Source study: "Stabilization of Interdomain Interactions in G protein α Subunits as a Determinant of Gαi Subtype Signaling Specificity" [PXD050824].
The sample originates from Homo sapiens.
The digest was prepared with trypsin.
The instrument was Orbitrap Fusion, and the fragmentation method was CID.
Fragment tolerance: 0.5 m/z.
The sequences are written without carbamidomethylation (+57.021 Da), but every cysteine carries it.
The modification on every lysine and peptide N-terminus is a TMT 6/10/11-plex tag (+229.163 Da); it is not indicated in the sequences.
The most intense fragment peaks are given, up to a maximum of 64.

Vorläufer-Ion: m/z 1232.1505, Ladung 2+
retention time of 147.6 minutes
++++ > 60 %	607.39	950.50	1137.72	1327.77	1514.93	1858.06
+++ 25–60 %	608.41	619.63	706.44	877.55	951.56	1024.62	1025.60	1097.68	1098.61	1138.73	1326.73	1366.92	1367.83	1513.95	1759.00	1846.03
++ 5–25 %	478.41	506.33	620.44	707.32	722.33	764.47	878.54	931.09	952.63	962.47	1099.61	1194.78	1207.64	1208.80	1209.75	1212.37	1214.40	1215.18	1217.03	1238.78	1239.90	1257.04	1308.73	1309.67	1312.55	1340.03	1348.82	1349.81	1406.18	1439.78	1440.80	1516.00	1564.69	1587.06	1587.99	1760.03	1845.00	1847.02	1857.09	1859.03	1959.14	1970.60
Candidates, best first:
#1 LYLSGNFLTQFPMDLYVGR (near certain)
Modified residues: only the fixed ones | Theoretical neutral mass: 2462.2871 Da | Precursor error: -0.3 ppm | Matched intensity: 57% | Bond coverage: 11 of 18 | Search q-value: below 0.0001 | Residues the ladder does not order: L1-Y2, G5-N6, P12-M13, L15-R19
Fragment matches:
478.41 → a2
506.33 → b2
607.39 → y5
608.41 → y5 isotope
619.63 → b3
620.44 → b3 isotope
706.44 → b4
707.32 → b4 isotope
722.33 → y6
877.55 → b6
878.54 → b6 isotope
950.50 → y8
951.56 → y8 isotope
1024.62 → b7
1025.60 → b7 isotope
1097.68 → y9
1098.61 → y9 isotope
1137.72 → b8
1138.73 → b8 isotope
1207.64 → y10-H2O
1238.78 → b9
1308.73 → y11-H2O
1309.67 → y11-NH3
1326.73 → y11
1348.82 → b10-H2O
1366.92 → b10
1439.78 → y12
1513.95 → b11
1845.00 → y16
1857.09 → b14